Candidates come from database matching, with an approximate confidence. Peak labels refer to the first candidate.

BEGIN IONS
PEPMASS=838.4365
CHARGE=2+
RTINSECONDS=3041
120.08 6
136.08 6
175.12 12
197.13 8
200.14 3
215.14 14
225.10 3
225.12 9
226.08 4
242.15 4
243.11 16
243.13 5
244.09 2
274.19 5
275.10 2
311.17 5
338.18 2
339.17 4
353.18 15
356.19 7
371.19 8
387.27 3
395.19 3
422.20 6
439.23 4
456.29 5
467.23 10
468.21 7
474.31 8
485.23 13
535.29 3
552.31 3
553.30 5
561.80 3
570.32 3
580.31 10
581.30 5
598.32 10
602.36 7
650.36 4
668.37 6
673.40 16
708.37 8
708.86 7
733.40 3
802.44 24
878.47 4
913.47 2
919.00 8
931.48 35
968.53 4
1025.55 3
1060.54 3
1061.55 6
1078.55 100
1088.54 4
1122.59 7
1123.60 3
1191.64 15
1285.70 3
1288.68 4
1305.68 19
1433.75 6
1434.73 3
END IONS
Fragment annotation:
y9 1078.55
y8 931.48
y7 802.44
y11 1305.68
y6 673.40
internal QN 243.11
y10 1191.64
b3-H2O 353.18
a2 215.14
b4 485.23
y1 175.12
b4-H2O 467.23
b5-H2O 580.31
b5 598.32
b2-H2O 225.12
b3 371.19
y4 474.31
y12-H2O 2+ 708.37
b4-NH3 468.21
y12-NH3 2+ 708.86
internal IQN 356.19
y5 602.36
imm(F) 120.08
y12 1433.75
b5-NH3 581.30
y4-H2O 456.29
b2 243.13
y2 274.19
internal IQ 242.15
a5 570.32
y3 387.27
y9-H2O 1060.54
y8-H2O 913.47
Rank 1: EIQNIFEEAQSLVR, probability 0.99
Modifications: none; Formula: C73H118N20O25; Backbone bonds with an ion: 12 of 13; Protein: BAG family molecular chaperone regulator 5 (BAG5, Q9UL15); Position in protein: 93-106; Taxon: Homo sapiens; Precursor neutral mass: 1674.858 Da; Residues the ladder does not order: E1-I2

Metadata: The sample analysed here came from Homo sapiens. Fragmentation was carried out by HCD.